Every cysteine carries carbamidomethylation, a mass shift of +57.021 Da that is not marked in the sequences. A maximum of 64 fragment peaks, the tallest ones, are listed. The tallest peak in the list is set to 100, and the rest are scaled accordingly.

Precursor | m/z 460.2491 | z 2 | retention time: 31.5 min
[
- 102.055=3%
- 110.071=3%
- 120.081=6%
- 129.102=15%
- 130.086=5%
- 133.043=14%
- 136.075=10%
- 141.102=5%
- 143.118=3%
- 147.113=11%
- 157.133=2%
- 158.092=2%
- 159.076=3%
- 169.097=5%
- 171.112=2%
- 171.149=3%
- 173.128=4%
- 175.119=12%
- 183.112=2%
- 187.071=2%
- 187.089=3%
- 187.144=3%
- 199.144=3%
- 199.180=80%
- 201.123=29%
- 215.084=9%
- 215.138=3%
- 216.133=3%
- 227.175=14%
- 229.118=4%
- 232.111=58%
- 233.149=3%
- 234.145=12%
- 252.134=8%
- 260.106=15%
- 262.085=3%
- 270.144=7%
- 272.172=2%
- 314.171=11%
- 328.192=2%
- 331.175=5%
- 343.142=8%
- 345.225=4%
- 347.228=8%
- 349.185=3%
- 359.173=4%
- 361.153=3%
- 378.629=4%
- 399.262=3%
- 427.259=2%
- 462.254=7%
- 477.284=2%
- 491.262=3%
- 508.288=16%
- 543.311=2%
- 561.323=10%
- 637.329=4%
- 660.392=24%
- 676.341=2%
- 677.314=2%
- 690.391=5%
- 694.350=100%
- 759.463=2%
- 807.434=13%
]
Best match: MQVVLDSK
Estimated probability: 50%
Alternative assignments: VCVVSVEK (prob. 45%)
The evidence is split between these peptides.
Observed mass: 918.484 Da
Marked peaks, taking the likeliest candidate:
* 147.113 = y1+
* 234.145 = y2+
* 462.254 = y4+
* 561.323 = y5+
* 660.392 = y6+
* 260.106 = b2+
* 359.173 = b3+
* 129.102 = y1-H2O+
* 130.086 = y1-NH3+
* 216.133 = y2-H2O+
* 543.311 = y5-H2O+
* 232.111 = a2+

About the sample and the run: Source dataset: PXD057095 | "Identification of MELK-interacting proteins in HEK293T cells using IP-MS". This sample is of Homo sapiens origin. Recorded for this sample: strain: HEK293T; material: cell lysate; extract: anti-FLAG immunoprecipitate, 3×FLAG peptide eluate; time: 48 h after transfection. Digest: trypsin. Acquired on Q Exactive HF with HCD.